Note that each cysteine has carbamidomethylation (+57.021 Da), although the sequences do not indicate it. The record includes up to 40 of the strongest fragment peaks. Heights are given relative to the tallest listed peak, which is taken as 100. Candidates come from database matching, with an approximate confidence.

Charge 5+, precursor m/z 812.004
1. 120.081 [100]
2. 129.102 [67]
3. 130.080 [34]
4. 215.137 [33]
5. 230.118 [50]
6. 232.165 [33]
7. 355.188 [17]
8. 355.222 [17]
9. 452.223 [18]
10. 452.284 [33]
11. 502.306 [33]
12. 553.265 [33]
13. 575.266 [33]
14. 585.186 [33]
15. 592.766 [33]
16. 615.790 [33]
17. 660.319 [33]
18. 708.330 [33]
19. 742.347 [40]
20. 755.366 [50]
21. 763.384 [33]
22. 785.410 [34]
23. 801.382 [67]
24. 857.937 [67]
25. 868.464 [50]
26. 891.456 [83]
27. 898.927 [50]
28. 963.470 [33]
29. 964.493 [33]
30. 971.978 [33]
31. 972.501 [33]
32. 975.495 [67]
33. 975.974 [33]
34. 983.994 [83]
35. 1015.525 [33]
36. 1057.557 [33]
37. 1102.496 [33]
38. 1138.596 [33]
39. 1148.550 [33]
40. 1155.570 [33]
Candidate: HAQEHNDREIPSSVLTQFGQPDPEKISFITTQSYR (0.90)
Molecular formula: C177H271N51O59; Calculated mass: 4054.9773 Da; Share of listed intensity explained: 46%; Backbone bonds with an ion: 9 of 34; Precursor neutral mass: 4054.984 Da; Order not shown by the fragments: H1-I10, P11-Q17, G19-Q20, P21-D22, P23-S27, Q32-R35
Interpreted peaks: immonium F = 120.08; LT internal = 215.14; y4 = 553.27; b10²⁺ = 615.79; b13-H2O²⁺ = 742.35; y6 = 755.37; y13²⁺ = 785.41; y7 = 868.46; y15²⁺ = 891.46; b16-H2O²⁺ = 898.93; b17-NH3²⁺ = 963.47; b17²⁺ = 971.98; y17-NH3²⁺ = 975.50; y17²⁺ = 983.99; y8 = 1015.53

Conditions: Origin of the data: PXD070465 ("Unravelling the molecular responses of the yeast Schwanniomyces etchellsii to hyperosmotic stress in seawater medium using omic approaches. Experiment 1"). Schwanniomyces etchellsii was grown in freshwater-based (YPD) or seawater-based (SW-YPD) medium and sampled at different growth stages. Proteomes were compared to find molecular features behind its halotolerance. Digestion: trypsin. Instrument for these spectra: TripleTOF 6600+.